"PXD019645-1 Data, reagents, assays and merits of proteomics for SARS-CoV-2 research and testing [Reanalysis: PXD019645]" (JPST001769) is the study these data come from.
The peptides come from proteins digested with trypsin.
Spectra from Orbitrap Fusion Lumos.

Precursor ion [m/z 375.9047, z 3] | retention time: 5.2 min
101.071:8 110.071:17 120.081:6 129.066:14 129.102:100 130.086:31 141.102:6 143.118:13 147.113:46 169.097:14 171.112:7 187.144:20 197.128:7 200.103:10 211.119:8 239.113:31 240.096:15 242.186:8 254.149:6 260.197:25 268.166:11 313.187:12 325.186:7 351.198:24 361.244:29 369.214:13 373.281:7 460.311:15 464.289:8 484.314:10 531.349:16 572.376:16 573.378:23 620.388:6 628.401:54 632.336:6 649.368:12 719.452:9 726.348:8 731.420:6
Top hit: QQIKPAVTIK (prob. 0.99)
Modified residues: none
Mass error: +0.5 ppm
Explained intensity: 67%
Cleavages seen: 6 of 9
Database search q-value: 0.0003
Fragment assignments:
a1: 101.071
y1-18: 129.102
y1-17: 130.086
internal PA-28: 141.102
internal AV-28: 143.118
y1: 147.113
internal PA: 169.097
internal AV: 171.112
b2-18: 239.113
b2-17: 240.096
y2-18: 242.186
y2: 260.197
internal PAV: 268.166
b6-17^2: 325.186
y3: 361.244
internal PAVT: 369.214
y4: 460.311
y5: 531.349
y6: 628.401
b6-17: 649.368